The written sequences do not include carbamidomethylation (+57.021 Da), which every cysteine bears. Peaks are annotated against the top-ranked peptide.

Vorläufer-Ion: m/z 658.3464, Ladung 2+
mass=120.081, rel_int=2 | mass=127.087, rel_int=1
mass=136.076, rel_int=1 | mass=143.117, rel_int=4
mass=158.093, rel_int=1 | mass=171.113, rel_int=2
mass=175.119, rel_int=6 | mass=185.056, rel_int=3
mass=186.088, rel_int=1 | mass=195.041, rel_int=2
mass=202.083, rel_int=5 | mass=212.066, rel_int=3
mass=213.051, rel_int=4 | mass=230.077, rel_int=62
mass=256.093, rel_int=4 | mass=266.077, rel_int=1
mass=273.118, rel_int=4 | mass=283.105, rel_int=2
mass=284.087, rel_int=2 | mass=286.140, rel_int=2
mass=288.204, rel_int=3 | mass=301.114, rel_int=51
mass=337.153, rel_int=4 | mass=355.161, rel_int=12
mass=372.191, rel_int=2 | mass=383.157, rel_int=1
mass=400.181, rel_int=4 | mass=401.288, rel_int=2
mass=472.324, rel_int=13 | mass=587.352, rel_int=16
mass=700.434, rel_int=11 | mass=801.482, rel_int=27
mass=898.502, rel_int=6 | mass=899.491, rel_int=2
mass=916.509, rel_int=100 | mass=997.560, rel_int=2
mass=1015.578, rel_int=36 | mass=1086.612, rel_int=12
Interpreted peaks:
y1 +R 175.119
y2 +L 288.204
y3 +L 401.288
y4 +A 472.324
y5 +D 587.352
y6 +L 700.434
y7 +T 801.482
y8 +D 916.509
y9 +V 1015.578
y10 +A 1086.612
b2 +DN 230.077
b3 +A 301.114
b4 +V 400.181
y1-NH3 158.093
y8-H2O 898.502
y8-NH3 899.491
y9-H2O 997.560
b2-H2O 212.066
b2-NH3 213.051
b3-H2O 283.105
b3-NH3 284.087
b4-NH3 383.157
a2 202.083
a3 273.118
internal AV-CO 143.117
internal AV 171.113
internal NA 186.088
internal AVD 286.140
Best hit: DNAVDTLDALLR (almost certain, 99%)
Modifications: none; Elemental formula: C55H94N16O21; Theoretical neutral mass: 1314.6779 Da; Precursor mass error: +0.2 ppm; Share of listed intensity explained: 92%; Bond coverage: 10 of 11; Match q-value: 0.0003; Order not shown by the fragments: D1-N2

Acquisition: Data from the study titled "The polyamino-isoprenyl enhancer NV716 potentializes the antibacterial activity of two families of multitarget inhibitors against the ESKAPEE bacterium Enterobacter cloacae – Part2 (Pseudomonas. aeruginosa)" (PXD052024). Sample from Pseudomonas aeruginosa BWHPSA046. Sample conditions: strain: PAO1; material: total cell lysate; extract: streptavidin enrichment of desthiobiotin-clicked proteins. The protease used was trypsin. Measured on Q Exactive Plus. Charge deconvolution was applied to those fragments whose charge was readable.